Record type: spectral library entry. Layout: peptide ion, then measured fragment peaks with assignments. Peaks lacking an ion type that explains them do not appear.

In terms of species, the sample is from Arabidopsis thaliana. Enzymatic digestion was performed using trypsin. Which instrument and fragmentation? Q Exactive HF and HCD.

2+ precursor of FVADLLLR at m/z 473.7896
120.081	100	immonium F
175.119	13	y1+
219.149	43	a2+
247.144	15	b2+
514.370	14	y4+
629.397	4	y5+
700.435	62	y6+
799.506	4	y7+
Conf.: 99%

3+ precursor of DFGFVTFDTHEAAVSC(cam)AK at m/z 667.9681
110.072	6	immonium H
120.081	39	immonium F
129.102	9	y1-H2O+
130.086	5	y1-NH3+
147.113	8	y1+
177.102	6	internal FG-CO
201.123	7	y2-NH3+
205.097	9	internal FG
218.150	5	y2+
235.108	100	a2+
263.102	38	b2+
304.165	6	internal GFV
320.124	42	b3+
364.150	4	internal TFD
378.183	6	y3+
439.196	10	a4+
465.212	19	y4+
467.193	10	b4+
486.732	6	y9++
537.254	8	y10++
594.767	6	y11++
635.322	7	y6+
706.355	12	y7+
709.821	4	y13-H2O++
718.828	39	y13++
759.358	6	y14-H2O++
768.361	29	y14++
835.396	12	y8+
841.896	7	y15++
870.407	27	y16++
972.455	11	y9+
1073.503	7	y10+
1188.531	8	y11+
1335.597	4	y12+
1436.639	4	y13+
Conf.: 90%